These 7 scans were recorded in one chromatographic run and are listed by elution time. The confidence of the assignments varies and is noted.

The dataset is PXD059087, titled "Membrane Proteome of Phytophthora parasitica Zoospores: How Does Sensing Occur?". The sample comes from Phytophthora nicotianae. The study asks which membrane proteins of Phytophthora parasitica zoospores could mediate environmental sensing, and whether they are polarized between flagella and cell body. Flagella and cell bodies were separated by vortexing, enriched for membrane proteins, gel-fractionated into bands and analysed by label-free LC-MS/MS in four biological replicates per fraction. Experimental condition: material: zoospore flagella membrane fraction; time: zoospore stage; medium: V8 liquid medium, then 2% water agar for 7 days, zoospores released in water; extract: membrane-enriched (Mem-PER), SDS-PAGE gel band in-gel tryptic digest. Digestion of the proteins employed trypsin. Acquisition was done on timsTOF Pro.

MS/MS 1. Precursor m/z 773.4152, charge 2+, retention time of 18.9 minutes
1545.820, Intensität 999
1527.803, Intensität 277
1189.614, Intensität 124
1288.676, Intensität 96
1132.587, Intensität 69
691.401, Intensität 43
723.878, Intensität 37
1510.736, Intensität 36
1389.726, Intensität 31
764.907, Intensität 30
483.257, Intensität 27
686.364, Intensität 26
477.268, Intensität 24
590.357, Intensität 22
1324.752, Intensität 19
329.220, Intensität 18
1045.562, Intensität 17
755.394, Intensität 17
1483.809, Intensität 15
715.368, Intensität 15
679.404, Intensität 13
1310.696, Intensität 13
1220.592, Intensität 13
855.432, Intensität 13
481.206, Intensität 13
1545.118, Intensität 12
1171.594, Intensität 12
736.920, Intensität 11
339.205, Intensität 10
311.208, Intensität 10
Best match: VGTVGSD[-18.0106]GTVTLSTAAK (45%); VGTVGSDGT[-18.0106]VTLSTAAK (35%); anything else (20%)
Annotated peaks (first sequence):
1545.820, Intensität 999 "precursor"
1527.803, Intensität 277 "n/a"
1189.614, Intensität 124 "y(13)"
1288.676, Intensität 96 "y(14)"
1132.587, Intensität 69 "y(12)"
691.401, Intensität 43 "y(7)"
723.878, Intensität 37 "y(16)++"
1510.736, Intensität 36 "n/a"
1389.726, Intensität 31 "y(15)"
764.907, Intensität 30 "precursor-NH3++"
483.257, Intensität 27 "b(6)-H2O"
686.364, Intensität 26 "y(15)-H2O++"
477.268, Intensität 24 "y(5)"
590.357, Intensität 22 "y(6)"
1324.752, Intensität 19 "n/a"
329.220, Intensität 18 "n/a"
1045.562, Intensität 17 "y(11)"
755.394, Intensität 17 "n/a"
1483.809, Intensität 15 "n/a"
715.368, Intensität 15 "y(16)-NH3++"
679.404, Intensität 13 "n/a"
1310.696, Intensität 13 "n/a"
1220.592, Intensität 13 "n/a"
855.432, Intensität 13 "b(10)"
481.206, Intensität 13 "n/a"
1545.118, Intensität 12 "n/a"
1171.594, Intensität 12 "y(13)-H2O"
736.920, Intensität 11 "n/a"
339.205, Intensität 10 "b(4)-H2O"
311.208, Intensität 10 "n/a"

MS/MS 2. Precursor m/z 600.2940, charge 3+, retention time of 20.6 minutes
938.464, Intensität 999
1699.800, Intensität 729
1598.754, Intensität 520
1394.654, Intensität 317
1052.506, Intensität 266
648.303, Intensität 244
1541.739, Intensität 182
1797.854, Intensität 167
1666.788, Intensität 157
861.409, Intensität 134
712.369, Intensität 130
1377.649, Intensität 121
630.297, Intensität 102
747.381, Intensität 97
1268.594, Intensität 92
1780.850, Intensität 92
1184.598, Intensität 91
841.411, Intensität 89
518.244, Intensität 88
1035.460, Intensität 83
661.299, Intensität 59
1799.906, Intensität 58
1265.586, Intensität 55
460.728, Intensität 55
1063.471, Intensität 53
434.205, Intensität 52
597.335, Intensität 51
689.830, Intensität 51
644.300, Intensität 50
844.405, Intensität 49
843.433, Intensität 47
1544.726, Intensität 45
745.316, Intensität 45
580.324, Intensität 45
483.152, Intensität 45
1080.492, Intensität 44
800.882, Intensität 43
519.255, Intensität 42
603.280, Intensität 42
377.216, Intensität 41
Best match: VTGFQDVNPQ[+0.9840]DEHALK (99%)
Mods: deamidation on Q10
Calculated mass: 1797.8533 Da
Mass error: +3.8 ppm
Intensity explained: 74%
Annotated peaks:
938.464, Intensität 999 "y(8)"
1699.800, Intensität 729 "y(15)"
1598.754, Intensität 520 "y(14)"
1394.654, Intensität 317 "y(12)"
1052.506, Intensität 266 "y(9)"
648.303, Intensität 244 "b(6)"
1541.739, Intensität 182 "y(13)"
1797.854, Intensität 167 "n/a"
1666.788, Intensität 157 "n/a"
861.409, Intensität 134 "b(8)"
712.369, Intensität 130 "y(6)"
1377.649, Intensität 121 "y(12)-NH3"
630.297, Intensität 102 "b(6)-H2O"
747.381, Intensität 97 "b(7)"
1268.594, Intensität 92 "n/a"
1780.850, Intensität 92 "n/a"
1184.598, Intensität 91 "n/a"
841.411, Intensität 89 "y(7)"
518.244, Intensität 88 "y(9)-NH3++"
1035.460, Intensität 83 "n/a"
661.299, Intensität 59 "n/a"
1799.906, Intensität 58 "n/a"
1265.586, Intensität 55 "n/a"
460.728, Intensität 55 "y(8)-H2O++"
1063.471, Intensität 53 "n/a"
434.205, Intensität 52 "int(TGFQ)"
597.335, Intensität 51 "y(5)"
689.830, Intensität 51 "n/a"
644.300, Intensität 50 "n/a"
844.405, Intensität 49 "n/a"
843.433, Intensität 47 "n/a"
1544.726, Intensität 45 "n/a"
745.316, Intensität 45 "n/a"
580.324, Intensität 45 "n/a"
483.152, Intensität 45 "n/a"
1080.492, Intensität 44 "n/a"
800.882, Intensität 43 "n/a"
519.255, Intensität 42 "n/a"
603.280, Intensität 42 "n/a"
377.216, Intensität 41 "n/a"

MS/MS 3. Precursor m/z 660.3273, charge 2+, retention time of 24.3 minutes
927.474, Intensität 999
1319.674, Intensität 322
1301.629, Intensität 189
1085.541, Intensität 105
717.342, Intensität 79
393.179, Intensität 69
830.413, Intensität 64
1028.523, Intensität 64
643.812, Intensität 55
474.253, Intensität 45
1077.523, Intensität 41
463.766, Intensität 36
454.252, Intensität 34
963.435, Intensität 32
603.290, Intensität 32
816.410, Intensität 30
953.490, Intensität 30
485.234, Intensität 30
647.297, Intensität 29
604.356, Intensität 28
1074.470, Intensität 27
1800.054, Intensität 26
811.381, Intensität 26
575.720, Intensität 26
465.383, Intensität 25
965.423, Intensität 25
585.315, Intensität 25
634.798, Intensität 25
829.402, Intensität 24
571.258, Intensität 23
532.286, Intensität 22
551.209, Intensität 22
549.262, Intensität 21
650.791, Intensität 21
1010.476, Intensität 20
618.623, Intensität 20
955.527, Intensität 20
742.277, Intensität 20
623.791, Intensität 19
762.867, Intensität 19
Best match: SFGTPLNEPAMR (99%)
Mods: none
Calculated mass: 1318.6340 Da
Mass error: +4.6 ppm
Intensity explained: 53%
Annotated peaks:
927.474, Intensität 999 "y(8)"
1319.674, Intensität 322 "n/a"
1301.629, Intensität 189 "n/a"
1085.541, Intensität 105 "y(10)"
717.342, Intensität 79 "y(6)"
393.179, Intensität 69 "b(4)"
830.413, Intensität 64 "y(7)"
1028.523, Intensität 64 "y(9)"
643.812, Intensität 55 "n/a"
474.253, Intensität 45 "y(4)"
1077.523, Intensität 41 "n/a"
463.766, Intensität 36 "n/a"
454.252, Intensität 34 "n/a"
963.435, Intensität 32 "n/a"
603.290, Intensität 32 "y(5)"
816.410, Intensität 30 "n/a"
953.490, Intensität 30 "n/a"
485.234, Intensität 30 "n/a"
647.297, Intensität 29 "n/a"
604.356, Intensität 28 "n/a"
1074.470, Intensität 27 "n/a"
1800.054, Intensität 26 "n/a"
811.381, Intensität 26 "n/a"
575.720, Intensität 26 "n/a"
465.383, Intensität 25 "n/a"
965.423, Intensität 25 "n/a"
585.315, Intensität 25 "n/a"
634.798, Intensität 25 "n/a"
829.402, Intensität 24 "n/a"
571.258, Intensität 23 "n/a"
532.286, Intensität 22 "n/a"
551.209, Intensität 22 "n/a"
549.262, Intensität 21 "n/a"
650.791, Intensität 21 "n/a"
1010.476, Intensität 20 "n/a"
618.623, Intensität 20 "n/a"
955.527, Intensität 20 "n/a"
742.277, Intensität 20 "n/a"
623.791, Intensität 19 "n/a"
762.867, Intensität 19 "n/a"

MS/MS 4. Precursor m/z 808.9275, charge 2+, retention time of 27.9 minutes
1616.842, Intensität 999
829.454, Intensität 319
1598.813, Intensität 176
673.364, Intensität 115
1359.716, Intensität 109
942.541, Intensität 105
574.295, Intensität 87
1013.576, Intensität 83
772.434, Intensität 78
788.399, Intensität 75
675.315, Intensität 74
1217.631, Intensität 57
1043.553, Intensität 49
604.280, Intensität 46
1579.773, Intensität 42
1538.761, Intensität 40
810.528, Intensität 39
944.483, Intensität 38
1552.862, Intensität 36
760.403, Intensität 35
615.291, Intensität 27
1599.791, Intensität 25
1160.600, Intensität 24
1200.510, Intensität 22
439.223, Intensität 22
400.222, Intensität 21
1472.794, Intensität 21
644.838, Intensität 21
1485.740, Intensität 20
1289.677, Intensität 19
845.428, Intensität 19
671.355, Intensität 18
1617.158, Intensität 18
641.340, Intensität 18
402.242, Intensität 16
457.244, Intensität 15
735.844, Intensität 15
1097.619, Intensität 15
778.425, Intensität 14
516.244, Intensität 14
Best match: SGLAAGM[+15.9949]AIGVVGDAGVR (99%)
Mods: oxidation on M7
Calculated mass: 1615.8352 Da
Mass error: +3.2 ppm
Intensity explained: 81%
Annotated peaks:
1616.842, Intensität 999 "precursor"
829.454, Intensität 319 "y(9)"
1598.813, Intensität 176 "n/a"
673.364, Intensität 115 "y(7)"
1359.716, Intensität 109 "y(15)"
942.541, Intensität 105 "y(10)"
574.295, Intensität 87 "y(6)"
1013.576, Intensität 83 "y(11)"
772.434, Intensität 78 "y(8)"
788.399, Intensität 75 "b(9)"
675.315, Intensität 74 "b(8)"
1217.631, Intensität 57 "y(13)"
1043.553, Intensität 49 "b(12)"
604.280, Intensität 46 "b(7)"
1579.773, Intensität 42 "n/a"
1538.761, Intensität 40 "n/a"
810.528, Intensität 39 "n/a"
944.483, Intensität 38 "b(11)"
1552.862, Intensität 36 "n/a"
760.403, Intensität 35 "a(9)"
615.291, Intensität 27 "n/a"
1599.791, Intensität 25 "n/a"
1160.600, Intensität 24 "y(12)"
1200.510, Intensität 22 "n/a"
439.223, Intensität 22 "n/a"
400.222, Intensität 21 "b(5)"
1472.794, Intensität 21 "y(16)"
644.838, Intensität 21 "y(14)++"
1485.740, Intensität 20 "n/a"
1289.677, Intensität 19 "n/a"
845.428, Intensität 19 "b(10)"
671.355, Intensität 18 "y(15)-H2O++"
1617.158, Intensität 18 "n/a"
641.340, Intensität 18 "n/a"
402.242, Intensität 16 "y(4)"
457.244, Intensität 15 "b(6)"
735.844, Intensität 15 "n/a"
1097.619, Intensität 15 "n/a"
778.425, Intensität 14 "n/a"
516.244, Intensität 14 "n/a"

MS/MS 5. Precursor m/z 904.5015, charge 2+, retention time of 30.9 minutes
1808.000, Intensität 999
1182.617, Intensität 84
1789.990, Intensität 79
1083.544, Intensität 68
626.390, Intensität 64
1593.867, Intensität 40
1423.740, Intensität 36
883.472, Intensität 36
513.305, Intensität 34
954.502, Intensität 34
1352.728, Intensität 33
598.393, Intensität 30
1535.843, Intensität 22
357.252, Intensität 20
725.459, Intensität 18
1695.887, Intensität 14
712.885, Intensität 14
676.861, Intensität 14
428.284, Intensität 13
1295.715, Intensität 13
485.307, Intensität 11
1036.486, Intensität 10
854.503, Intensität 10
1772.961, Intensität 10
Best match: LTGLAGIVEADNHALSVK (90%)
Mods: none
Calculated mass: 1806.9840 Da
Mass error: +2.5 ppm
Intensity explained: 90%
Annotated peaks:
1808.000, Intensität 999 "precursor"
1182.617, Intensität 84 "y(11)"
1789.990, Intensität 79 "n/a"
1083.544, Intensität 68 "y(10)"
626.390, Intensität 64 "b(7)"
1593.867, Intensität 40 "y(16)"
1423.740, Intensität 36 "y(14)"
883.472, Intensität 36 "y(8)"
513.305, Intensität 34 "b(6)"
954.502, Intensität 34 "y(9)"
1352.728, Intensität 33 "y(13)"
598.393, Intensität 30 "a(7)"
1535.843, Intensität 22 "n/a"
357.252, Intensität 20 "n/a"
725.459, Intensität 18 "b(8)"
1695.887, Intensität 14 "n/a"
712.885, Intensität 14 "n/a"
676.861, Intensität 14 "y(13)++"
428.284, Intensität 13 "y(4)-H2O"
1295.715, Intensität 13 "y(12)"
485.307, Intensität 11 "a(6)"
1036.486, Intensität 10 "n/a"
854.503, Intensität 10 "b(9)"
1772.961, Intensität 10 "n/a"

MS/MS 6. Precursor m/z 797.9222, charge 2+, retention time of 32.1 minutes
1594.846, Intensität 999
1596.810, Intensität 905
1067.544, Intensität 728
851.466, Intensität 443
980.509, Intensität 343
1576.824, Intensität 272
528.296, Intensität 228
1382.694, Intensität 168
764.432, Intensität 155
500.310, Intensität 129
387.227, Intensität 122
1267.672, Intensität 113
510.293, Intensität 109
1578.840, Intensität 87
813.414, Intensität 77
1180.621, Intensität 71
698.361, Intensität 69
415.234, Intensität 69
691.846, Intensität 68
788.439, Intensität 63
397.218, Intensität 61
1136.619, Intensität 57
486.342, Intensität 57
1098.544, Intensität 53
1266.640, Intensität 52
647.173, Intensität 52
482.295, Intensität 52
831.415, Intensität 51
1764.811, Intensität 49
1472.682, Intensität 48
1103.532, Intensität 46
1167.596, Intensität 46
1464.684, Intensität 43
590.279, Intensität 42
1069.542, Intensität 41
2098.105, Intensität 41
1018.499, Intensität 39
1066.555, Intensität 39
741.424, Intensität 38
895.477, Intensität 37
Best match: LVDSLSQ[+0.9840]SYDVIVR (99%)
Mods: deamidation on Q7
Calculated mass: 1593.8250 Da
Mass error: +3.0 ppm
Intensity explained: 55%
Annotated peaks:
1594.846, Intensität 999 "precursor"
1596.810, Intensität 905 "n/a"
1067.544, Intensität 728 "y(9)"
851.466, Intensität 443 "y(7)"
980.509, Intensität 343 "y(8)"
1576.824, Intensität 272 "n/a"
528.296, Intensität 228 "n/a"
1382.694, Intensität 168 "y(12)"
764.432, Intensität 155 "y(6)"
500.310, Intensität 129 "n/a"
387.227, Intensität 122 "n/a"
1267.672, Intensität 113 "y(11)"
510.293, Intensität 109 "b(5)-H2O"
1578.840, Intensität 87 "n/a"
813.414, Intensität 77 "b(8)-H2O"
1180.621, Intensität 71 "y(10)"
698.361, Intensität 69 "n/a"
415.234, Intensität 69 "n/a"
691.846, Intensität 68 "y(12)++"
788.439, Intensität 63 "n/a"
397.218, Intensität 61 "n/a"
1136.619, Intensität 57 "n/a"
486.342, Intensität 57 "y(4)"
1098.544, Intensität 53 "n/a"
1266.640, Intensität 52 "n/a"
647.173, Intensität 52 "n/a"
482.295, Intensität 52 "n/a"
831.415, Intensität 51 "b(8)"
1764.811, Intensität 49 "n/a"
1472.682, Intensität 48 "n/a"
1103.532, Intensität 46 "n/a"
1167.596, Intensität 46 "n/a"
1464.684, Intensität 43 "n/a"
590.279, Intensität 42 "n/a"
1069.542, Intensität 41 "n/a"
2098.105, Intensität 41 "n/a"
1018.499, Intensität 39 "n/a"
1066.555, Intensität 39 "n/a"
741.424, Intensität 38 "n/a"
895.477, Intensität 37 "n/a"

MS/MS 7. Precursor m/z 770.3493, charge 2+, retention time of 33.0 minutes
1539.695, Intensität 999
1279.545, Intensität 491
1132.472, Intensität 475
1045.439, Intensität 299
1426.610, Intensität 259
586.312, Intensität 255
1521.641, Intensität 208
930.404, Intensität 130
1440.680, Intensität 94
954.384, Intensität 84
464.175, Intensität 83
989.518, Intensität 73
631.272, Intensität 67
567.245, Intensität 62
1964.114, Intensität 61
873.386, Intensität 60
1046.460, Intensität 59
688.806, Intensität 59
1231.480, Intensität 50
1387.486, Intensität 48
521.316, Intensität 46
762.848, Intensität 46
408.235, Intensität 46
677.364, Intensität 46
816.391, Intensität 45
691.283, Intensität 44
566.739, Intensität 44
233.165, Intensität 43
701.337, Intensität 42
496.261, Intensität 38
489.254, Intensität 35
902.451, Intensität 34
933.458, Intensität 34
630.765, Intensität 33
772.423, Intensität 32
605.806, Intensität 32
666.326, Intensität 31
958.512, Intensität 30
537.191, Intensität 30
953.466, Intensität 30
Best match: IFFSN[+0.9840]GGDDPWQR (99%)
Mods: deamidation on N5
Calculated mass: 1538.6790 Da
Mass error: +3.3 ppm
Intensity explained: 72%
Annotated peaks:
1539.695, Intensität 999 "precursor"
1279.545, Intensität 491 "y(11)"
1132.472, Intensität 475 "y(10)"
1045.439, Intensität 299 "y(9)"
1426.610, Intensität 259 "y(12)"
586.312, Intensität 255 "y(4)"
1521.641, Intensität 208 "n/a"
930.404, Intensität 130 "y(8)"
1440.680, Intensität 94 "n/a"
954.384, Intensität 84 "b(9)"
464.175, Intensität 83 "n/a"
989.518, Intensität 73 "n/a"
631.272, Intensität 67 "y(11)-H2O++"
567.245, Intensität 62 "y(10)++ 13C"
1964.114, Intensität 61 "n/a"
873.386, Intensität 60 "y(7)"
1046.460, Intensität 59 "n/a"
688.806, Intensität 59 "n/a"
1231.480, Intensität 50 "n/a"
1387.486, Intensität 48 "n/a"
521.316, Intensität 46 "n/a"
762.848, Intensität 46 "n/a"
408.235, Intensität 46 "b(3)"
677.364, Intensität 46 "n/a"
816.391, Intensität 45 "n/a"
691.283, Intensität 44 "n/a"
566.739, Intensität 44 "y(10)++"
233.165, Intensität 43 "a(2)"
701.337, Intensität 42 "y(5)"
496.261, Intensität 38 "n/a"
489.254, Intensität 35 "y(3)"
902.451, Intensität 34 "n/a"
933.458, Intensität 34 "n/a"
630.765, Intensität 33 "n/a"
772.423, Intensität 32 "n/a"
605.806, Intensität 32 "n/a"
666.326, Intensität 31 "n/a"
958.512, Intensität 30 "n/a"
537.191, Intensität 30 "n/a"
953.466, Intensität 30 "n/a"